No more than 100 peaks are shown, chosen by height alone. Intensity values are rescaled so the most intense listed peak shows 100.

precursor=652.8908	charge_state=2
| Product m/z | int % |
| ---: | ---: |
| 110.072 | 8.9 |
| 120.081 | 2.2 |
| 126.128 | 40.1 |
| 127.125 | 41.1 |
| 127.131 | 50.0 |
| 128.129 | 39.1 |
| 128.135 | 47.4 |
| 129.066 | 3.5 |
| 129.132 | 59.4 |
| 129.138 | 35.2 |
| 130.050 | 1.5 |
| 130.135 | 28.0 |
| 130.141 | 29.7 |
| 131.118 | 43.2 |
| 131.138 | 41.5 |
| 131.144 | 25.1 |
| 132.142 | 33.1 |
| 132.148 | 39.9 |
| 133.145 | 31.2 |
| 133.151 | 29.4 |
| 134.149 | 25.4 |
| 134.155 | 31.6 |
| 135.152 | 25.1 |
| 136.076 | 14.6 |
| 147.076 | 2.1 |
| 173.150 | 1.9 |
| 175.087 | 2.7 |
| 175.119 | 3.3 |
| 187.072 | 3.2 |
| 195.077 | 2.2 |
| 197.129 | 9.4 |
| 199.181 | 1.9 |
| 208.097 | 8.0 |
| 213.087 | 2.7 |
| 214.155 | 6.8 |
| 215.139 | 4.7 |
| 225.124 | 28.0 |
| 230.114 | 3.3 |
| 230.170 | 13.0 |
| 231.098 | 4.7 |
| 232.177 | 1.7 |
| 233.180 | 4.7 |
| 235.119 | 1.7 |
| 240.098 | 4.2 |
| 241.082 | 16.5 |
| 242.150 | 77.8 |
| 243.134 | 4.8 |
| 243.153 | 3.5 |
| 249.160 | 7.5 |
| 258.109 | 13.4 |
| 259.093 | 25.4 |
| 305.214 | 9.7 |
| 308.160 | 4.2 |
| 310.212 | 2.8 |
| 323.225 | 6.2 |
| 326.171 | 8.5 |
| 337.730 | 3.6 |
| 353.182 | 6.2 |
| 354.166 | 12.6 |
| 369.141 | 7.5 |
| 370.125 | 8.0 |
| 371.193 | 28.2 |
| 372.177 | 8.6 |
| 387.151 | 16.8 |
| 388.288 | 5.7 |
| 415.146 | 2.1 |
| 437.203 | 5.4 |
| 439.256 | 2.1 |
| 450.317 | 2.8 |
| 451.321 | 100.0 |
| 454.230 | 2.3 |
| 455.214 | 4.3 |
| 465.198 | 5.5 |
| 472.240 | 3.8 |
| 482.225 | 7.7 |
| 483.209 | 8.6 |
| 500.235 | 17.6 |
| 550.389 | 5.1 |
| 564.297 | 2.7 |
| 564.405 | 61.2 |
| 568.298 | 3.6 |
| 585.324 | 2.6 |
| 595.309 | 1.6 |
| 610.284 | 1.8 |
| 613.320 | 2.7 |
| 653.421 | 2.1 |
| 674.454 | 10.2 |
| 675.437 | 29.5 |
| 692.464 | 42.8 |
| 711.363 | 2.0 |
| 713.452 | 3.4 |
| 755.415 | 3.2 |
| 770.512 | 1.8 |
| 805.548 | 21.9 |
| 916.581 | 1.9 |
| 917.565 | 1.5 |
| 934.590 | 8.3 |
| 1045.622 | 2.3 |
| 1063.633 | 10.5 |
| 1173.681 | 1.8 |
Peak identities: y1+ at 451.321; y2+ at 564.405; y3+ at 692.464; y4+ at 805.548; y5+ at 934.590; y6+ at 1063.633; b2+ at 242.150; b3+ at 371.193; b4+ at 500.235; b5+ at 613.320; y3-H2O+ at 674.454; y3-NH3+ at 675.437; y5-H2O+ at 916.581; y5-NH3+ at 917.565; y6-H2O+ at 1045.622; y7-H2O+ at 1173.681; b2-NH3+ at 225.124; b3-H2O+ at 353.182; b3-NH3+ at 354.166; b4-H2O+ at 482.225; b4-NH3+ at 483.209; b5-H2O+ at 595.309; a2+ at 214.155; a4+ at 472.240; a5+ at 585.324; int. EI-CO at 215.139; int. QE-CO at 230.114; int. EE-CO at 231.098; int. QE-H2O at 240.098; int. EE-H2O at 241.082; int. EI at 243.134; int. QE at 258.109; int. EE at 259.093; int. QEE-H2O at 369.141; int. EEI at 372.177; int. QEE at 387.151; tag ion at 305.214; tag reporter at 126.128; tag reporter at 127.125; tag reporter at 127.131; tag reporter at 128.129; tag reporter at 128.135; tag reporter at 129.132; tag reporter at 129.138; tag reporter at 130.135; tag reporter at 130.141; tag reporter at 131.138; tag reporter at 131.144; tag reporter at 132.142; tag reporter at 132.148; tag reporter at 133.145; tag reporter at 133.151; tag reporter at 134.149; tag reporter at 134.155; tag reporter at 135.152; b2+ 13C at 243.153
Assignment: LQEEIQLK(+304.21)
Estimated probability: 99%
Other contenders: n/a
Molecular formula: C52[13C]7H102N12[15N]2O18
Theoretical neutral mass: 1303.7672 Da
Precursor mass error: -0.1 ppm
Explained intensity: 85%
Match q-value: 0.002
Taxon: Homo sapiens

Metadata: Sample source (organism): Homo sapiens. The protease used was trypsin. The spectra were recorded on Q Exactive HF-X. Fragment m/z values are singly charged equivalents where a charge could be assigned, and as recorded otherwise.